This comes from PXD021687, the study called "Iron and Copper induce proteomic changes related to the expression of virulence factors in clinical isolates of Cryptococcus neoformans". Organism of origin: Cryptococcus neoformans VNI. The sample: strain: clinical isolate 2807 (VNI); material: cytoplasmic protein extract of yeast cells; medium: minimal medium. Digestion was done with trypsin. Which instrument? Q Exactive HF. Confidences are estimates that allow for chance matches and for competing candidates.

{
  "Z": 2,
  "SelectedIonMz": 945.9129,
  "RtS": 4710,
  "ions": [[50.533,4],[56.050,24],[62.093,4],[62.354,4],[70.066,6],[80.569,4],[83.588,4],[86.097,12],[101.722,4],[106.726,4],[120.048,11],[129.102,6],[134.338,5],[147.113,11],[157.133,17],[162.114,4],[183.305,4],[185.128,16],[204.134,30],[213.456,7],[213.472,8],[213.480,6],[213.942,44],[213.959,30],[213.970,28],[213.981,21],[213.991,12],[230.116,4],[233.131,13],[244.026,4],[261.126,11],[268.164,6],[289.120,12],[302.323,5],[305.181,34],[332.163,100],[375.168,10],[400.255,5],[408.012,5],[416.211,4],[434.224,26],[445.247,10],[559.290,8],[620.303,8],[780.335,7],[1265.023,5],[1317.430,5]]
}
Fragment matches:
147.113	y(1) +K
204.134	y(2) +G
305.181	y(3) +T
434.224	y(4) +E
620.303	y(5) +W
780.335	y(6) +C(cam)
185.128	b(2) +AI
332.163	b(3) +M(ox)
445.247	b(4) +I
559.290	b(5) +N
129.102	y(1)-H2O
416.211	y(4)-H2O
268.164	b(3)-CH4SO
157.133	a(2)
233.131	int(IM(ox)-CO)
261.126	int(IM(ox))
375.168	int(M(ox)IN)
86.097	immonium L/I
Proposed sequence: AIM(ox)INC(cam)YQTC(cam)WETGK, 0.99
Mods: oxidation on M3, carbamidomethylation on C6 and carbamidomethylation on C10
Monoisotopic mass: 1889.8110 Da
Intensity explained: 54%
Cleavages seen: 10 of 14
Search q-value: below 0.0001
Observed mass: 1889.811 Da
Stretches of unproven order: A1-I2, C6-T9